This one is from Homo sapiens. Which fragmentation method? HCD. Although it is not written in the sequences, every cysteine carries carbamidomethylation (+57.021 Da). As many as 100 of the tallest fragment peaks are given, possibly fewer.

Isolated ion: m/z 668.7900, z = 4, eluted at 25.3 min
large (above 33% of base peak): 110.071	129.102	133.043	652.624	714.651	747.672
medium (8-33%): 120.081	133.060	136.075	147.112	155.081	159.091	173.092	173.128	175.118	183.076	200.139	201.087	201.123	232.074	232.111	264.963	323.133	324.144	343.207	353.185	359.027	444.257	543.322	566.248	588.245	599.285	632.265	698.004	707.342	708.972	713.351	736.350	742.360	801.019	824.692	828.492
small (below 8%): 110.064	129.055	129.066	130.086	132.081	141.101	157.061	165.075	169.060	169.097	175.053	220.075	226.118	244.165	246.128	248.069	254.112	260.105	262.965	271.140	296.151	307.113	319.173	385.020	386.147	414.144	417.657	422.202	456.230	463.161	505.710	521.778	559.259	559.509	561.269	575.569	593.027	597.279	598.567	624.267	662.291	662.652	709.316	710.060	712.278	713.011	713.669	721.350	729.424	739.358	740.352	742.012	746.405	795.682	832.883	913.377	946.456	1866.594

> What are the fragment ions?
175.118 is y1+, 319.173 is y3+, 353.185 is y6++, 456.230 is y12+++, 561.269 is y15+++, 599.285 is y16+++, 652.624 is y17+++, 714.651 is y18+++, 747.672 is y19+++, 801.019 is y20+++, 824.692 is y21+++, 201.087 is b2+, 739.358 is y13-H2O++, 832.883 is y15-NH3++, 183.076 is b2-H2O+, 254.112 is b3-H2O+, 414.144 is b4-H2O+, 173.092 is a2+, 133.043 is imm(C(cam)), 136.075 is imm(Y), 159.091 is imm(W)

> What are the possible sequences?
EAACVWCNGEEYRGAVDRTESGR
Confidence in the match: strong

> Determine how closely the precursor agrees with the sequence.
With a calculated m/z of 668.7949, the error comes to -7.3 ppm.

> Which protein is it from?
Hepatocyte growth factor-like protein (MST1, P26927), residues 188 to 210.

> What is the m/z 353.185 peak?
What appears at m/z 353.185 is y6++, namely the last 6 residues (RTESGR), charge 2+.